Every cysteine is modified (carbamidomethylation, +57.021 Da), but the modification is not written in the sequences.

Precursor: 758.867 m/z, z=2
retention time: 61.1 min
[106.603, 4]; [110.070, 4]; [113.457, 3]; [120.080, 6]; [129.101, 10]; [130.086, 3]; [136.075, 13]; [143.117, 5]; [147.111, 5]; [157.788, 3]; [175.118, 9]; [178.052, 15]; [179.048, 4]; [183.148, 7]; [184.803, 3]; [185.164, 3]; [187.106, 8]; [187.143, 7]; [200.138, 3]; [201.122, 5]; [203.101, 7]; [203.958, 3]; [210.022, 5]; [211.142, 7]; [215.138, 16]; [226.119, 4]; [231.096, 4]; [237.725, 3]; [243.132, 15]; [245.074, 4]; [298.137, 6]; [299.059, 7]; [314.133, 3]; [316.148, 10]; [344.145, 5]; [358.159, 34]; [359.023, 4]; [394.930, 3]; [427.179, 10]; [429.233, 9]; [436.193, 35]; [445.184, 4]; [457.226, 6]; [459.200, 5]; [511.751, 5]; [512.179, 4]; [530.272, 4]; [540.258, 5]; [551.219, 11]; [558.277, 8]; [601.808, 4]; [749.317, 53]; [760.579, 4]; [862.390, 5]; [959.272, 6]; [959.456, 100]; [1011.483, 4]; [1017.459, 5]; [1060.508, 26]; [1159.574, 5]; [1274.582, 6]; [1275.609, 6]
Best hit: unknown
Precursor neutral mass: 1515.719 Da

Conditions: Seawater sequentially filtered (10, 3, 0.2 µm); 0.2 µm filter proteins extracted, TCA precipitated, SDS-PAGE separated into 20 gel slices, in-gel trypsin digestion; label-free LC-MS/MS on Q Exactive. The sample: organism: bacterioplankton community (unclassified bacteria); material: seawater, 0.2-3 µm filter fraction (free-living bacteria); setting: coastal North Sea, 1 m depth, spring phytoplankton bloom; time: sampling day 7; time of day: 9 pm (late); fraction: gel slice 19. For digestion, trypsin was used. Note that the data were acquired on Q Exactive with HCD fragmentation.